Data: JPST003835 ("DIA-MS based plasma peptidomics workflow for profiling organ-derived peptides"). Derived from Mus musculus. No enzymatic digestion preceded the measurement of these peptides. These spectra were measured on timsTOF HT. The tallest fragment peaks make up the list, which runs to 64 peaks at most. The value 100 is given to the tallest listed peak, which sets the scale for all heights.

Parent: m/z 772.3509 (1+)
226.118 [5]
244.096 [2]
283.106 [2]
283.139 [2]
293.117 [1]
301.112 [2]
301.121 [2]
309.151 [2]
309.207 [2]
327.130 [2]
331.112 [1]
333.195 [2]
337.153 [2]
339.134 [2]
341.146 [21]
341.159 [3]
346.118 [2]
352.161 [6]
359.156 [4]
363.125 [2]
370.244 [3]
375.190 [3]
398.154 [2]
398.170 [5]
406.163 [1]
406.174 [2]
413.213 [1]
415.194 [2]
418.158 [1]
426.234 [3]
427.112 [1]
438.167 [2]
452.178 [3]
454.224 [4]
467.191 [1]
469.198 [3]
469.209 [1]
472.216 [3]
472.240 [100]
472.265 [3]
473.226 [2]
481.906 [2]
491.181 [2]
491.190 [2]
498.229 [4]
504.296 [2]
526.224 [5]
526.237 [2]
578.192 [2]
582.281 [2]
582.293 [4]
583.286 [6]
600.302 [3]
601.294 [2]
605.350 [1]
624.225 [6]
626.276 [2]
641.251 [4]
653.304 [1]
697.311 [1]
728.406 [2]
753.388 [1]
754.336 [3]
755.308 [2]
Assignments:
375.190 y4
472.240 y5
600.302 y6
301.112 b3
398.170 b4
526.224 b6
641.251 b7
454.224 y5-H2O
582.293 y6-H2O
697.311 y7-H2O
438.167 b5-NH3
624.225 b7-NH3
498.229 a6
754.336 precursor-H2O
755.308 precursor-NH3
226.118 internal-QP
283.139 internal-QPG
341.146 internal-DQP
Hits: {"GDQPGADL": "99%"}
Precursor mass error: +4.8 ppm
Share of listed intensity explained: 64%
Backbone bonds with an ion: 5 of 7
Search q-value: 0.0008
Protein's organism: Mus musculus
Order not fixed by the main ion series: G1-D2, G5-A6